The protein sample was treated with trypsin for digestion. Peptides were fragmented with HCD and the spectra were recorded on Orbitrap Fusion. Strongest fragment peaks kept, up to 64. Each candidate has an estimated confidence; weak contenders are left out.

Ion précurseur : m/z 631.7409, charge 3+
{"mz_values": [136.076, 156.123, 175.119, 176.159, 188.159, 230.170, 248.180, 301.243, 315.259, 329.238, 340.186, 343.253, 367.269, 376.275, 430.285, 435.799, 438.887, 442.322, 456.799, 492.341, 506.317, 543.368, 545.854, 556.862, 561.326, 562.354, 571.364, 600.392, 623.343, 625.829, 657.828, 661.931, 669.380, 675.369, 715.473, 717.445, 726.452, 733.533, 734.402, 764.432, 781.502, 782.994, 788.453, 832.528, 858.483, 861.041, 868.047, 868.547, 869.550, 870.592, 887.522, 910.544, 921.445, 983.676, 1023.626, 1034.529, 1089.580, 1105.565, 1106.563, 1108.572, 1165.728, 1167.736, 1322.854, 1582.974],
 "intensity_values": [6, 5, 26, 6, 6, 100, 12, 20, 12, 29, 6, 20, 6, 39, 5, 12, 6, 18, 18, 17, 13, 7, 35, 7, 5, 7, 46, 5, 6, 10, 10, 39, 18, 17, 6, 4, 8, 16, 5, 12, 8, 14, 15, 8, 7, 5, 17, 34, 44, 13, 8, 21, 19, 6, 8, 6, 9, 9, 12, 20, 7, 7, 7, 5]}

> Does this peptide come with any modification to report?
Yes. Modification entry: a TMT 6/10/11-plex tag on the N-terminus, a TMT 6/10/11-plex tag on K9 and a TMT 6/10/11-plex tag on K10.

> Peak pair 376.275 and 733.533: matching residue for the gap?
The gap comes to 357.258. The residue that fits is lysine (K) with a TMT 6/10/11-plex tag, residue mass 357.258.

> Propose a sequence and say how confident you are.
[+229.1629]-VLEPIEIHK[+229.1629]K[+229.1629]
Match probability: 99%

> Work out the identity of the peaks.
376.275 → y1
733.533 → y2
367.269 → y2^2
870.592 → y3
435.799 → y3^2
983.676 → y4
492.341 → y4^2
556.862 → y5^2
1322.854 → y7
661.931 → y7^2
726.452 → y8^2
782.994 → y9^2
329.238 → b1
442.322 → b2
571.364 → b3
781.502 → b5
910.544 → b6
1023.626 → b7
717.445 → y8-18^2
301.243 → a1
543.368 → a3
340.186 → internal LEP
230.170 → cleaved tag

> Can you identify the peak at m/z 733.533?
The m/z 733.533 peak is y2, meaning the last 2 residues (KK), charge 1+.

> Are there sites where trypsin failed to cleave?
After K9; 1 in total.

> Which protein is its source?
Eukaryotic translation initiation factor 3 subunit L (eIF3l, Q9VTU4), residues 264 to 273.